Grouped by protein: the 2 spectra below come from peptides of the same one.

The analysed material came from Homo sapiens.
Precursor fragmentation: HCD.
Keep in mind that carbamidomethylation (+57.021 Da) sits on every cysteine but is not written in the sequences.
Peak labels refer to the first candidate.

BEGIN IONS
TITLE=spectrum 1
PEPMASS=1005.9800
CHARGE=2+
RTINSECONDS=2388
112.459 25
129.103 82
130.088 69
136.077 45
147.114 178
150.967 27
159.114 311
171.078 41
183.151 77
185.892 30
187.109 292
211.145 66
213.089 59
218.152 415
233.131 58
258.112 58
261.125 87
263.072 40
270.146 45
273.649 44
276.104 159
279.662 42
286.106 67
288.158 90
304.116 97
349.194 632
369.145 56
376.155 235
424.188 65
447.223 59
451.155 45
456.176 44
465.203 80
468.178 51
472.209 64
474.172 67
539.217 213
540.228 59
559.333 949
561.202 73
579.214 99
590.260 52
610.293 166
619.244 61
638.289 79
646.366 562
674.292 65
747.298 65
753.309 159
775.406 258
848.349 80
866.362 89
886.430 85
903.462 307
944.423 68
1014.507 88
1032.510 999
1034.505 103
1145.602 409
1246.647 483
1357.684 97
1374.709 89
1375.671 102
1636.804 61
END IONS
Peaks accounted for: 147.114 [y1 +K]; 218.152 [y2 +A]; 349.194 [y3 +M]; 559.333 [y5 +PI]; 646.366 [y6 +S]; 775.406 [y7 +E]; 903.462 [y8 +Q]; 1032.510 [y9 +E]; 1145.602 [y10 +I]; 1246.647 [y11 +T]; 1374.709 [y12 +Q]; 187.109 [b2 +SV]; 288.158 [b3 +T]; 866.362 [b8]; 129.103 [y1-H2O]; 130.088 [y1-NH3]; 1014.507 [y9-H2O]; 1357.684 [y12-NH3]; 270.146 [b3-H2O]; 472.209 [b5-H2O]; 619.244 [b6-H2O]; 747.298 [b7-H2O]; 848.349 [b8-H2O]; 159.114 [a2]; 183.151 [internal PI-CO]; 211.145 [internal PI]; 258.112 [internal EQ]; 263.072 [internal DM[+15.9949]]; 276.104 [internal M[+15.9949]Q]; 286.106 [internal TSD-H2O]; 304.116 [internal TSD]; 451.155 [internal TSDM[+15.9949]]
Possible sequences:
1. SVTSDM[+15.9949]QTIEQESPIMAK (prob. 0.99)

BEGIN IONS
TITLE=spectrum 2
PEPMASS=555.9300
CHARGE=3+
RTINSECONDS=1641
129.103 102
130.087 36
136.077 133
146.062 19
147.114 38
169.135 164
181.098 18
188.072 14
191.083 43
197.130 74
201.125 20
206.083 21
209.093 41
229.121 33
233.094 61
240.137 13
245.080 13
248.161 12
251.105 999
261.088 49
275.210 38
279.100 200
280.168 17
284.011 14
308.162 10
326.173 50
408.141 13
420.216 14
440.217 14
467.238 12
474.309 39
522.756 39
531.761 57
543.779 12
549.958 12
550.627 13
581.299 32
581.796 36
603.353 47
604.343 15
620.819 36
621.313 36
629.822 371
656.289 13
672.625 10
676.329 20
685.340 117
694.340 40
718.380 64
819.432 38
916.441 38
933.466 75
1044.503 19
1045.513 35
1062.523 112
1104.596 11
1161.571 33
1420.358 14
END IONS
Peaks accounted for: 147.114 [y1 +K]; 275.210 [y2 +K]; 474.309 [y4 +AQ]; 603.353 [y5 +E]; 718.380 [y6 +D]; 819.432 [y7 +T]; 933.466 [y8 +N]; 467.238 [y8 2+]; 1062.523 [y9 +E]; 531.761 [y9 2+]; 1161.571 [y10 +V]; 581.299 [y10 2+]; 629.822 [y11 2+ +P]; 420.216 [y11 3+]; 694.340 [y12 2+ +E]; 279.100 [b2 +DY]; 408.141 [b3 +E]; 129.103 [y1-H2O]; 130.087 [y1-NH3]; 916.441 [y8-NH3]; 1044.503 [y9-H2O]; 522.756 [y9-H2O 2+]; 620.819 [y11-H2O 2+]; 621.313 [y11-NH3 2+]; 685.340 [y12-H2O 2+]; 261.088 [b2-H2O]; 251.105 [a2]; 169.135 [internal PV-CO]; 197.130 [internal PV]; 201.125 [internal VE-CO]; 229.121 [internal VE]; 245.080 [internal DE]; 308.162 [internal EPV-H2O]; 326.173 [internal EPV]; 440.217 [internal PVEN]; 656.289 [internal PVENTD]; 136.077 [immonium Y]; 581.796 [y10 2+ M+1]
Possible sequences:
1. DYEPVENTDEAQKK (prob. 0.99)

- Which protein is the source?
  ADP-ribosylation factor GTPase-activating protein 3 (ARFGAP3, Q9NP61).

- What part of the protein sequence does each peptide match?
  SVTSDMQTIEQESPIMAK (319-336), DYEPVENTDEAQKK (407-420).

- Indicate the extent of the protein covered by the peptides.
  Covered: 32 of 516 residues = 6%.